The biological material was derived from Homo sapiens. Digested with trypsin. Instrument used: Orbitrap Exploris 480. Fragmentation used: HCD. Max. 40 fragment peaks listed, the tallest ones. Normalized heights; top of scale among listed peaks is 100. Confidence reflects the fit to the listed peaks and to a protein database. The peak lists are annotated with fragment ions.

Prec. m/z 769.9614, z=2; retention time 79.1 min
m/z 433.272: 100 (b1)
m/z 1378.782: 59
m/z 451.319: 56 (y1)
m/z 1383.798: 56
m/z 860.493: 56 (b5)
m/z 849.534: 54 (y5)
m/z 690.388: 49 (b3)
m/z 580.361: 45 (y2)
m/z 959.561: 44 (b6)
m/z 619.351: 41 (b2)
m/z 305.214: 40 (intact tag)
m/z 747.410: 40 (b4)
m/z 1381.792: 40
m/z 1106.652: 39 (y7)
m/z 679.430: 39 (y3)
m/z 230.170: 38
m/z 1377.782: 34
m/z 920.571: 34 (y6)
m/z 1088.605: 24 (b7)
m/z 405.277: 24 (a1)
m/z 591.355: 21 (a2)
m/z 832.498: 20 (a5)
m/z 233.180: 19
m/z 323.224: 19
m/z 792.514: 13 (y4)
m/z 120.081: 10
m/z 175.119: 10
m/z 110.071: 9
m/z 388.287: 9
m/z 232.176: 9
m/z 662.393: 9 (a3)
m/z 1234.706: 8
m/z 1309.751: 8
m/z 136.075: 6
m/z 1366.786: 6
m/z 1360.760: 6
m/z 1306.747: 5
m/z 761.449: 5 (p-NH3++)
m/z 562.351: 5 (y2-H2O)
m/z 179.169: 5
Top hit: (+304.21)-QWAGLVEK(+304.21) (prob. 99%)
Modifications: a TMTpro tag on the N-terminus and a TMTpro tag on K8; Elemental formula: C59[13C]14H117N13[15N]4O18; Error: -2.0 ppm; Cleavages seen: 7 of 7; From protein: Apolipoprotein E (APOE, P02649); Species: Homo sapiens; Precursor neutral mass: 1537.908 Da; Order not shown by the fragments: none